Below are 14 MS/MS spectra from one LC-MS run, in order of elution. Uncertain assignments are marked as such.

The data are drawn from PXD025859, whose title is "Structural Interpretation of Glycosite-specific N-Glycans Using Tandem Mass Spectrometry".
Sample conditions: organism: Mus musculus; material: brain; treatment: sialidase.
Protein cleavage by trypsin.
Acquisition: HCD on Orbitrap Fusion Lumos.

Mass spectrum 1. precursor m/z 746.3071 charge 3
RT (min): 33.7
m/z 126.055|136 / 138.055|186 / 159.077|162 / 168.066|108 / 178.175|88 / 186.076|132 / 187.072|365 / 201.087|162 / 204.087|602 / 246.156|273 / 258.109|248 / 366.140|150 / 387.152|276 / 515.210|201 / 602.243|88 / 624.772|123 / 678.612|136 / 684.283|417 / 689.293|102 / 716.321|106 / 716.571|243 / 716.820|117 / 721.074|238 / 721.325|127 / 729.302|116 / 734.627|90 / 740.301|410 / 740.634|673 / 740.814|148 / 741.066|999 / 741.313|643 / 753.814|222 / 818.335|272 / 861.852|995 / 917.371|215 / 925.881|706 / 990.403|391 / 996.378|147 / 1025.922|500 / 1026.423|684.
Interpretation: GEAEQSEEEGEEEDKAEDAR (moderate); alternatively GEAEQSEEEADEEDKAEDAR (very low)
Annotated peaks, taking the likeliest candidate: 159.077 [a2], 187.072 [b2], 201.087 [internal EA], 246.156 [y2], 258.109 [b3], 387.152 [b4], 515.210 [b5], 602.243 [b6], 624.772 [y11++], 684.283 [y18+++], 689.293 [y12++], 740.301 [parent-H2O+++], 740.634 [parent-NH3+++], 753.814 [y13++], 818.335 [y14++], 861.852 [y15++], 917.371 [y16-NH3++], 925.881 [y16++], 990.403 [y17++], 996.378 [b18++], 1025.922 [y18++], 1026.423 [y18++ iso1]

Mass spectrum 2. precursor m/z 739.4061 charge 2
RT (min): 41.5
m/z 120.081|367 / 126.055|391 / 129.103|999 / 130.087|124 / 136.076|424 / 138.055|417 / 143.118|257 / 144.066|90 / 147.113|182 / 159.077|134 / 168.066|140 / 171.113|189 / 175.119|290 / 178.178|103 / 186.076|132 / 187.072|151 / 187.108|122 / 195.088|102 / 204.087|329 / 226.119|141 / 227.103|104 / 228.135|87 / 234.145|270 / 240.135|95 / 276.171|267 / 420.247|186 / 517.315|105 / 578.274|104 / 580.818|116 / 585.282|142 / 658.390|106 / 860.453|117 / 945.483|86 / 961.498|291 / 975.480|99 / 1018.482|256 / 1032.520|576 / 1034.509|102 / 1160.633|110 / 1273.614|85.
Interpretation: AVFKAGQENISVSK (very high)
Calculated monoisotopic mass: 1476.7936 Da | Precursor mass error: +2.7 ppm
Annotated peaks: 120.081 [immonium F], 129.103 [y1-H2O], 130.087 [y1-NH3], 143.118 [a2], 147.113 [y1], 171.113 [b2], 234.145 [y2], 420.247 [y4], 517.315 [b5], 580.818 [y11++], 945.483 [b9], 961.498 [y9], 1160.633 [y11]

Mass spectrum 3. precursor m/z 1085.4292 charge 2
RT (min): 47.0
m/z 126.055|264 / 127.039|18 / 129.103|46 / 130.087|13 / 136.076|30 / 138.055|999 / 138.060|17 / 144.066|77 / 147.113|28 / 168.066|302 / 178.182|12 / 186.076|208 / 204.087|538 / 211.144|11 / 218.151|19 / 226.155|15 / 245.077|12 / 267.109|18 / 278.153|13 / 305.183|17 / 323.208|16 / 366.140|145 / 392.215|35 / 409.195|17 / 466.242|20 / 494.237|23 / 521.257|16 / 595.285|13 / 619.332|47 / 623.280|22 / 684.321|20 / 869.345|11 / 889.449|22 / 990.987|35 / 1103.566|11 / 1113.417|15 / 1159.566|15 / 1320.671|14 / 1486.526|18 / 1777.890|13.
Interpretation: GLGEHEMDEDEEDYESSAK (high)
Calculated monoisotopic mass: 2168.8328 Da | Precursor mass error: +5.1 ppm | From protein: Leucyl-cystinyl aminopeptidase (Lnpep, Q8C129) | Location: 57-75 | Organism: Mus musculus
Annotated peaks: 129.103 [y1-H2O], 130.087 [y1-NH3], 136.076 [immonium Y], 147.113 [y1], 218.151 [y2], 305.183 [y3], 392.215 [y4], 466.242 [a5], 494.237 [b5], 521.257 [y5], 595.285 [a6], 623.280 [b6], 684.321 [y6], 869.345 [b8], 1113.417 [b10], 1486.526 [b13]

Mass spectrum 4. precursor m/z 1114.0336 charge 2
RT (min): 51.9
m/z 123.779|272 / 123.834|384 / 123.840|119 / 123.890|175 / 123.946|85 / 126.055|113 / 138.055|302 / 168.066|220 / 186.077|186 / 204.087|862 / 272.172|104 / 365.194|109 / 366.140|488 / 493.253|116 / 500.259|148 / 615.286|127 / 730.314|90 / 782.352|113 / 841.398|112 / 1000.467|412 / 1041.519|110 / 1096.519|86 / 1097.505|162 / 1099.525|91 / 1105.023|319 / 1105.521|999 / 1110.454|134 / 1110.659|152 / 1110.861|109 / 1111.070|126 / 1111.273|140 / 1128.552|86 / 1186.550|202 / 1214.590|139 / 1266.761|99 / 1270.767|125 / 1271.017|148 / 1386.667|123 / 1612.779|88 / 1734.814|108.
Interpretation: NLHQSNFSLSGAQIDDNNPR (very high)
Calculated monoisotopic mass: 2226.0414 Da | Precursor mass error: +5.1 ppm
Annotated peaks: 272.172 [y2], 365.194 [b3], 493.253 [b4], 500.259 [y4], 615.286 [y5], 730.314 [y6], 841.398 [b7], 1000.467 [y18++], 1041.519 [b9], 1099.525 [y10], 1105.023 [parent-H2O++], 1105.521 [parent-NH3++], 1128.552 [b10], 1186.550 [y11], 1386.667 [y13], 1612.779 [b15], 1734.814 [y16]

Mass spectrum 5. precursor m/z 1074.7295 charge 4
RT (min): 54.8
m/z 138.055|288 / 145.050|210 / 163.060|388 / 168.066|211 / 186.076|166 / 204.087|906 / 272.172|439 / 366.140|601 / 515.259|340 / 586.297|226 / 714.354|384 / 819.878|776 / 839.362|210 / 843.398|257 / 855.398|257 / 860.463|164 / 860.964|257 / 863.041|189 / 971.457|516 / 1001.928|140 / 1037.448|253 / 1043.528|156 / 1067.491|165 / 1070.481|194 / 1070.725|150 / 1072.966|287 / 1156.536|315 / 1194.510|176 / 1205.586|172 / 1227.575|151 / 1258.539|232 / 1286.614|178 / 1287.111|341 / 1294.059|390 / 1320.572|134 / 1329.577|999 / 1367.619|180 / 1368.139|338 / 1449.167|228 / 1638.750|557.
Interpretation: SPTSTNSSVHTGSDVEQDPEKKAPSSHFSASEESMDFLDK (low)
Annotated peaks: 843.398 [b9-H2O], 855.398 [y7], 1070.481 [parent-NH3++++], 1070.725 [parent-NH3++++ iso1], 1156.536 [b12]

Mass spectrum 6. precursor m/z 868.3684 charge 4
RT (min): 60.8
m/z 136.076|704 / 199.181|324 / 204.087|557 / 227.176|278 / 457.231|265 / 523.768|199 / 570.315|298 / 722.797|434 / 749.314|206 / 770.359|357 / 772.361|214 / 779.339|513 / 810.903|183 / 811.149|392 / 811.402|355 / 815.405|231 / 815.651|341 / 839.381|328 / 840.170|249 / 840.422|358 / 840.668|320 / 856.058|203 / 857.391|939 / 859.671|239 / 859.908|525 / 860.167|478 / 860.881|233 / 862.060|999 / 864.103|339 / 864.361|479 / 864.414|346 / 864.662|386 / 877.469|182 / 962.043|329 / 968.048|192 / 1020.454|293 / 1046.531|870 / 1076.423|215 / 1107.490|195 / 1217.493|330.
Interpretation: LLDDISNGYDDTEDGGHTLGDC[Carbamidomethyl]SYSYETTEK (low)
Annotated peaks: 136.076 [immonium Y], 199.181 [a2], 227.176 [b2], 457.231 [b4], 570.315 [b5], 770.359 [y6], 839.381 [y7-H2O], 857.391 [y7], 864.103 [parent-NH3++++], 864.361 [parent-NH3++++ iso1], 1020.454 [y8], 1107.490 [y9], 1217.493 [b23-NH3++]

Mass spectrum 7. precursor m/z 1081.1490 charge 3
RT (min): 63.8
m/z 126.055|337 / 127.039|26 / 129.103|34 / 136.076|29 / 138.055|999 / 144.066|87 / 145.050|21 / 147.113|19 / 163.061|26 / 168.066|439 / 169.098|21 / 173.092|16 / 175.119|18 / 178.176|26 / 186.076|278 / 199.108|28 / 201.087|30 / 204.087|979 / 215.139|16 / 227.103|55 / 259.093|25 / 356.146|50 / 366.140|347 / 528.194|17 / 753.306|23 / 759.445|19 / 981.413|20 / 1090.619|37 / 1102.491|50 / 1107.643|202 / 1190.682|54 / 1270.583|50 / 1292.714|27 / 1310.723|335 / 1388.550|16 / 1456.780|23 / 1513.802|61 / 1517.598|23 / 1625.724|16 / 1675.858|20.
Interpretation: ELDEHELDYDEEVPEEPSAAPVEEDVEK (low); alternatively ELDEHELDYDEEVPEEPAPAAQEEEAEK selected as M+1 (very low)
Annotated peaks, taking the likeliest candidate: 129.103 [y1-H2O], 136.076 [immonium Y], 147.113 [y1], 215.139 [a2], 753.306 [b6], 981.413 [b8], 1388.550 [b11], 1517.598 [b12]

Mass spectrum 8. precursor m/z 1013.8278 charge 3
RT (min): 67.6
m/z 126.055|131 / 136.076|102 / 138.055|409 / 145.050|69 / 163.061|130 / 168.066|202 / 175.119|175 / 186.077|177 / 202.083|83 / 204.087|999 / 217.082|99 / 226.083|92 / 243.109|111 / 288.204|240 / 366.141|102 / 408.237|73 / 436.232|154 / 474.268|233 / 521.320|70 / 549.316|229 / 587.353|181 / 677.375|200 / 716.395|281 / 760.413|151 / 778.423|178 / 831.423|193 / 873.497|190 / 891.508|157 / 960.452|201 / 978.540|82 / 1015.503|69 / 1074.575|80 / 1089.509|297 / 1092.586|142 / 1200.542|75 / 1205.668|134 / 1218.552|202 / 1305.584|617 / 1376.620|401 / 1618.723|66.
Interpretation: AVQHLQTISNLSENQASEEEDELGELR (very high)
Calculated monoisotopic mass: 3038.4429 Da | Precursor mass error: +6.2 ppm | From protein: Protein phosphatase 1 regulatory subunit 1B (Ppp1r1b, Q60829) | Location: 81-107 | Organism: Mus musculus
Annotated peaks: 175.119 [y1], 202.083 [internal SN], 217.082 [internal SE], 243.109 [internal NQ], 288.204 [y2], 408.237 [a4], 436.232 [b4], 474.268 [y4], 521.320 [a5], 549.316 [b5], 587.353 [y5], 677.375 [b6], 716.395 [y6], 760.413 [b7-H2O], 778.423 [b7], 831.423 [y7], 873.497 [b8-H2O], 891.508 [b8], 978.540 [b9], 1074.575 [b10-H2O], 1089.509 [y9], 1092.586 [b10], 1200.542 [y10-H2O], 1205.668 [b11], 1218.552 [y10], 1305.584 [y11], 1376.620 [y12], 1618.723 [y14]

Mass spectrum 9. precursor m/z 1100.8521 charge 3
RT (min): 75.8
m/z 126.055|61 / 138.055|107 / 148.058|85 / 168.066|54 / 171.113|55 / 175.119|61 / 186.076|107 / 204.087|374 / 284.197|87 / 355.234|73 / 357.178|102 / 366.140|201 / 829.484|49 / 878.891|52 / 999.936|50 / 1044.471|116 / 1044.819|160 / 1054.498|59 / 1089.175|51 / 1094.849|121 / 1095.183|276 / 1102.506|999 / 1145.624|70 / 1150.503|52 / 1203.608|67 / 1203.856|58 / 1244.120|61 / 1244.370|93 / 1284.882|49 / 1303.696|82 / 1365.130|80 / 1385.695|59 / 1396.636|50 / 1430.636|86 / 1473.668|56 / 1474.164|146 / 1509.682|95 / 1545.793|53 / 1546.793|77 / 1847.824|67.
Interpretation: AVLASM[Oxidation]DNENMHTPDIGGQGTTSEAIQDIIR (very low); alternatively AVLASMDNENM[Oxidation]HTPDIGGQGTTSEAIQDIIR (very low)
Annotated peaks, taking the likeliest candidate: 171.113 [b2], 175.119 [y1], 284.197 [b3], 355.234 [b4], 357.178 [internal IQD], 1094.849 [parent-H2O+++], 1095.183 [parent-NH3+++], 1145.624 [y10], 1303.696 [y12], 1473.668 [y27++], 1474.164 [y27++ iso1], 1545.793 [y15], 1546.793 [y15 iso1]

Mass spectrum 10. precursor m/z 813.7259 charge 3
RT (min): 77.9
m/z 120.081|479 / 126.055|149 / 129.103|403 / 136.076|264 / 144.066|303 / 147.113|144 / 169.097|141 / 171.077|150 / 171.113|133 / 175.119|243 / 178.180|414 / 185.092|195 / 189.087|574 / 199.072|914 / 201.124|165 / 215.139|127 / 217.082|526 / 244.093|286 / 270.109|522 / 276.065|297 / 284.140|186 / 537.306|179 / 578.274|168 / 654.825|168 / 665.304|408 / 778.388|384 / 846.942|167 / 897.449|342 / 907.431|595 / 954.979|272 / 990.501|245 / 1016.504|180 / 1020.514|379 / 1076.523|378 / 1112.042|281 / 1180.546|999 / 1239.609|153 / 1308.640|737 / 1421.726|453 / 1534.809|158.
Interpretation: DTAGDASESALLKC[Carbamidomethyl]IELSC[Carbamidomethyl]GSVR (very high)
Calculated monoisotopic mass: 2438.1417 Da | Precursor mass error: +5.8 ppm
Annotated peaks: 175.119 [y1], 189.087 [a2], 199.072 [b2-H2O], 201.124 [internal LS], 217.082 [b2], 244.093 [internal AGD], 270.109 [b3-H2O], 578.274 [y5], 654.825 [y11++], 665.304 [y6], 778.388 [y7], 846.942 [y15++], 907.431 [y8], 954.979 [y17++], 990.501 [y18++], 1020.514 [y9], 1076.523 [y20++], 1112.042 [y21++], 1180.546 [y10], 1308.640 [y11], 1421.726 [y12], 1534.809 [y13]

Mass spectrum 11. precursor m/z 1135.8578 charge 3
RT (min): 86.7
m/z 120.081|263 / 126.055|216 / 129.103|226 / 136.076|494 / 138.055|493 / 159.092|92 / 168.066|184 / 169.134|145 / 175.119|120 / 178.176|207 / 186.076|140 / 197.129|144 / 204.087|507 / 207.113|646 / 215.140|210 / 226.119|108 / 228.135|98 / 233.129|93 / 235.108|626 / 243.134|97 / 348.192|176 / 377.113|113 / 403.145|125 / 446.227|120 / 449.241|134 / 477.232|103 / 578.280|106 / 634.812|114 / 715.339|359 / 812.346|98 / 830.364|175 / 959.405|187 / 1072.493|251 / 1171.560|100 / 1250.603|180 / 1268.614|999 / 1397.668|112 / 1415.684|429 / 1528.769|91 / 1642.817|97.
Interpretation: AYITC[Carbamidomethyl]DSFSSATESTAANIFPVLEDHTSENK (high)
Calculated monoisotopic mass: 3404.5354 Da | Precursor mass error: +4.7 ppm | From protein: Reticulon-4 (Rtn4, Q99P72) | Location: 440-470 | Organism: Mus musculus
Annotated peaks: 120.081 [immonium F], 129.103 [y1-H2O], 136.076 [immonium Y], 169.134 [internal PV-CO], 197.129 [internal PV], 207.113 [a2], 215.140 [internal IT], 228.135 [internal NI], 235.108 [b2], 243.134 [internal LE], 348.192 [b3], 377.113 [internal TC[Carbamidomethyl]D], 449.241 [b4], 477.232 [y4], 578.280 [y5], 634.812 [y11++], 715.339 [y6], 830.364 [y7], 959.405 [y8], 1072.493 [y9], 1171.560 [y10], 1250.603 [y11-H2O], 1268.614 [y11], 1397.668 [y12-H2O], 1415.684 [y12], 1528.769 [y13], 1642.817 [y14]

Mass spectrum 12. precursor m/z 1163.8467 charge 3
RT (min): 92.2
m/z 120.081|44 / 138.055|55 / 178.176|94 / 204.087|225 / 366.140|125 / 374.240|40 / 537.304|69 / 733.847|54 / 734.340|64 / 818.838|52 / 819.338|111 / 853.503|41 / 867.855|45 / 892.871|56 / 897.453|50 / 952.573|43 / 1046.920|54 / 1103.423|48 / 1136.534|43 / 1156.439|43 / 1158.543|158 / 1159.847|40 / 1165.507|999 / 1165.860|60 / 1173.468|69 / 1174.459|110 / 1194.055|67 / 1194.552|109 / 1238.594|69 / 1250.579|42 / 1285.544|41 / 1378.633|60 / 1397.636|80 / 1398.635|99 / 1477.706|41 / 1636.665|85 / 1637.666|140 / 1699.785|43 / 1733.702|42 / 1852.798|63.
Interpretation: SSWVM[Oxidation]TC[Carbamidomethyl]AYAPSGNFVAC[Carbamidomethyl]GGLDNMC[Carbamidomethyl]SIYNLK (low); alternatively SSWVMTC[Carbamidomethyl]AYAPSGNFVAC[Carbamidomethyl]GGLDNM[Oxidation]C[Carbamidomethyl]SIYNLK (very low)
Annotated peaks, taking the likeliest candidate: 120.081 [immonium F], 374.240 [y3], 537.304 [y4], 733.847 [y13-H2O++], 734.340 [y13-NH3++], 897.453 [y7], 1173.468 [b10], 1194.552 [y22++]

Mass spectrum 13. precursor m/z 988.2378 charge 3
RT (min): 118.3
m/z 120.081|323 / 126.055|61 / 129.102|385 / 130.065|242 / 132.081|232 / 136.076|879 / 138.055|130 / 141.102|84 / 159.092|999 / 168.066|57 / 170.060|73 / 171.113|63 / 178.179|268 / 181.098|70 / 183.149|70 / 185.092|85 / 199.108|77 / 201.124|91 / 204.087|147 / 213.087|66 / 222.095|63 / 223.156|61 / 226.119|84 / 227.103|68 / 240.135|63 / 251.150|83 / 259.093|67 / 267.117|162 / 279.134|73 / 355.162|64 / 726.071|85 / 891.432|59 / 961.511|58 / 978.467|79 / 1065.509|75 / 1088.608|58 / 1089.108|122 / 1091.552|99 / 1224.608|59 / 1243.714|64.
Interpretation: no peptide assigned

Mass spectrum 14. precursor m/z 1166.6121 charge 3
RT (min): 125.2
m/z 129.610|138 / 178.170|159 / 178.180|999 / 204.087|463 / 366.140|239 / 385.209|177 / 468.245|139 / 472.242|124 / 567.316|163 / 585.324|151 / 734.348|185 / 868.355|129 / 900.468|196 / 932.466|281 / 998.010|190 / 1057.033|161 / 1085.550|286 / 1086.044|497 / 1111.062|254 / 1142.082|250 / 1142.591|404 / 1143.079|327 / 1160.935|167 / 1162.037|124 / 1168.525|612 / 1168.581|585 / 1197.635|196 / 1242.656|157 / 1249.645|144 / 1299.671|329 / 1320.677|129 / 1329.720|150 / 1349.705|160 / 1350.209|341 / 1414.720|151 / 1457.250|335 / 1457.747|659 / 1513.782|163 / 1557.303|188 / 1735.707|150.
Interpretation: VADVSISEVTTLLGNVHSPVVEGYVGENISGEVK (low)
Annotated peaks: 385.209 [b4], 472.242 [b5], 567.316 [b6-H2O], 585.324 [b6], 900.468 [b9], 932.466 [y9], 1057.033 [y20++], 1085.550 [y21++], 1086.044 [y21++ iso1], 1142.082 [y22++], 1142.591 [y22++ iso1], 1160.935 [parent-NH3+++], 1197.635 [b12-H2O], 1299.671 [y25++], 1457.250 [y28++], 1457.747 [y28++ iso1], 1513.782 [y29++], 1557.303 [y30++]